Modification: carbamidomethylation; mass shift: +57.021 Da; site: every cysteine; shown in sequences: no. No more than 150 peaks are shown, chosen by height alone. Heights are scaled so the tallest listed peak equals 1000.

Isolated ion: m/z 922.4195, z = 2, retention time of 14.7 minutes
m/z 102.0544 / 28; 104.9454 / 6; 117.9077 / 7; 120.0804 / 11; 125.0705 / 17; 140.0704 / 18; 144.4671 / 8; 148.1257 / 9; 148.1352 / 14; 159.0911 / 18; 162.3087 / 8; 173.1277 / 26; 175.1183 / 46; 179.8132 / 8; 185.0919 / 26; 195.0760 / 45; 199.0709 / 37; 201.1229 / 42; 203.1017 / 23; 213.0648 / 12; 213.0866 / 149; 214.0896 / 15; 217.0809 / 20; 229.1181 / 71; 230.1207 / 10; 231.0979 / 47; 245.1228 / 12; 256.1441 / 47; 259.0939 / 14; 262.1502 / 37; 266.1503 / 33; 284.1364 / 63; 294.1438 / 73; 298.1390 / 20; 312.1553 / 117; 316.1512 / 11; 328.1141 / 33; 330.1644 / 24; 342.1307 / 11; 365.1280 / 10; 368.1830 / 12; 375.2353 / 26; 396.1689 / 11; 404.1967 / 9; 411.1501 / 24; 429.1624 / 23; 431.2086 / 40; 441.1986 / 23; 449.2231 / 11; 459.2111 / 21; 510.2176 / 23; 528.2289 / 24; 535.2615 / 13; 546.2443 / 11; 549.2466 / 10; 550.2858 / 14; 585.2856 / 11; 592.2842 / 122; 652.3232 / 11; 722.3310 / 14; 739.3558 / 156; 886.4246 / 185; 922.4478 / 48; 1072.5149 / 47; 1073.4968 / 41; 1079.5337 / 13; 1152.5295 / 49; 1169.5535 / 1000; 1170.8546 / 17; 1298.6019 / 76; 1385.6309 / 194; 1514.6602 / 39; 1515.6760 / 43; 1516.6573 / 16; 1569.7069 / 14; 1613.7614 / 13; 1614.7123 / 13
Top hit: ETVESEPWFFGCISR (0.99)
Modified residues: only the fixed ones; Calculated monoisotopic mass: 1842.8247 Da; Precursor error: -0.1 ppm; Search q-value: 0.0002; Precursor neutral mass: 1842.824 Da; Residues whose order the peaks leave open: E1-T2
Labelled peaks: y1 175.1183, y2 262.1502, y3 375.2353, y4 535.2615, y5 592.2842, y6 739.3558, y7 886.4246, y8 1072.5149, y9 1169.5535, y9++ 585.2856, y10 1298.6019, y11 1385.6309, y12 1514.6602, y13 1613.7614, b2 231.0979, b3 330.1644, b4 459.2111, b5 546.2443, y2-NH3 245.1228, y6-NH3 722.3310, y9-NH3 1152.5295, b2-H2O 213.0866, b3-H2O 312.1553, b4-H2O 441.1986, b5-H2O 528.2289, a1 102.0544, a2 203.1017, internal TV-CO 173.1277, internal ES-H2O 199.0709, internal TV 201.1229, internal ES 217.0809, internal VE 229.1181, internal VES-H2O 298.1390, internal VES 316.1512, internal FGC 365.1280, internal PWF 431.2086, immonium F 120.0804, immonium W 159.0911, b2-H2O isotope 214.0896, internal VE isotope 230.1207, y12 isotope 1515.6760

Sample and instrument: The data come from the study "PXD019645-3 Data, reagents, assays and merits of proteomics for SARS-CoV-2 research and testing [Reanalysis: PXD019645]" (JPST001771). Sample details: material: cells. Proteins were cut into peptides with trypsin. What were the spectra measured on? Orbitrap Fusion Lumos.